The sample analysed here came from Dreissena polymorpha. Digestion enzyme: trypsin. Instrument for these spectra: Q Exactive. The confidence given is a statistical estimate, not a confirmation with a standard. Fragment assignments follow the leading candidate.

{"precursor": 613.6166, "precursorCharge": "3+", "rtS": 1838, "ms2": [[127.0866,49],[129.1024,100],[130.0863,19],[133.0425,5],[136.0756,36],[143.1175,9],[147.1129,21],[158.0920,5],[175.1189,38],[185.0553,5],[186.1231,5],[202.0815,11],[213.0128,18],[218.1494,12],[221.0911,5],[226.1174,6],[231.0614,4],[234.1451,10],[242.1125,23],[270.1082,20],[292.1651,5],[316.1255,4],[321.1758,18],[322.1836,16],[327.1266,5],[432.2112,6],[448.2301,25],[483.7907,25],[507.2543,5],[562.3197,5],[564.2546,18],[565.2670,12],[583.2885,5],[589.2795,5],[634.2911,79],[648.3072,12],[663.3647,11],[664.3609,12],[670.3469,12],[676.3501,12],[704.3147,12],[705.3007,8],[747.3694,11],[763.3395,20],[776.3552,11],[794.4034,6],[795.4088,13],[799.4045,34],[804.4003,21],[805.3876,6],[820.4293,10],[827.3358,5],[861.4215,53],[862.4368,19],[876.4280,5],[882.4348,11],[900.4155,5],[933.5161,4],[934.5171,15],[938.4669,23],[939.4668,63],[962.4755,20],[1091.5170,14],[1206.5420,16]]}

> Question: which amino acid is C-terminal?
Arginine, written R.

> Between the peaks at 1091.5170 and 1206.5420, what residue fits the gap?
Observed 115.0250, residue mass 115.0269, matched to aspartate (D).

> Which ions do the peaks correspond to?
- 175.1189: y1 +R
- 448.2301: y3 +SW
- 634.2911: y5 +GE
- 747.3694: y6 +L
- 804.4003: y7 +G
- 861.4215: y8 +G
- 962.4755: y9 +T
- 1091.5170: y10 +E
- 1206.5420: y11 +D
- 158.0920: y1-NH3
- 133.0425: Imm-C(cam)

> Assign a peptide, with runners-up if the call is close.
KTDC(cam)KDETGGLGESWR (0.99)

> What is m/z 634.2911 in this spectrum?
Peak m/z 634.2911 -> y5: the last 5 residues (GESWR), charge 1+.

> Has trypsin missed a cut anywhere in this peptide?
The missed-cleavage count is 2, with no cut after K1 and K5.

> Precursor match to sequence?
With a calculated m/z of 613.6161, the error comes to +0.8 ppm.

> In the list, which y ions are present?
y1, y3, y5, y6, y7, y8, y9, y10 and y11.